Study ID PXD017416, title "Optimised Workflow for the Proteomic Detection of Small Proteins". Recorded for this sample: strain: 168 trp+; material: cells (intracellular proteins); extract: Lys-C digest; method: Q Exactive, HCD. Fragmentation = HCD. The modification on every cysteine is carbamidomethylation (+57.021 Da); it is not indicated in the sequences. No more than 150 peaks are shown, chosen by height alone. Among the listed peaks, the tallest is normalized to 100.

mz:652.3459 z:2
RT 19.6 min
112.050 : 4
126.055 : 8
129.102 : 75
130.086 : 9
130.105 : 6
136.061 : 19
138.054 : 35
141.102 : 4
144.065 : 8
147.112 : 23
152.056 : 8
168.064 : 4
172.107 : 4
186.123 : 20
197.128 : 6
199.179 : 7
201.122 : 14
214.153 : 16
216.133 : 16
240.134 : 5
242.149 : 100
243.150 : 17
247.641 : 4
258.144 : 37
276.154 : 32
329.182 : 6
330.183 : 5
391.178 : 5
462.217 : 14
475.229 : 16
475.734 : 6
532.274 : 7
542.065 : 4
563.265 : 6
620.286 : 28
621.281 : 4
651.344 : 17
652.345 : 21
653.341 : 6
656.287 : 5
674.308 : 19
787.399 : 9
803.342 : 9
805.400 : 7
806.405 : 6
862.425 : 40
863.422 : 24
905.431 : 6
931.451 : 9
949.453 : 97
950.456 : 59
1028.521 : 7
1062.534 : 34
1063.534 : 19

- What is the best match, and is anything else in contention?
  GAIISGGKGTADEK
Est. probability: 0.99

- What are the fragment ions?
  129.102 y1-H2O, 130.086 y1-NH3, 130.105 y1-H2O M+1, 147.112 y1, 186.123 internal GK, 201.122 internal IS, 214.153 a3, 242.149 b3, 243.150 b3 M+1, 258.144 y2-H2O, 276.154 y2, 391.178 y3, 462.217 y4, 475.229 y10 2+, 475.734 y10 2+ M+1, 563.265 y5, 620.286 y6, 652.345 parent 2+, 805.400 y8, 806.405 y8 M+1, 862.425 y9, 863.422 y9 M+1, 931.451 y10-H2O, 949.453 y10, 950.456 y10 M+1, 1062.534 y11, 1063.534 y11 M+1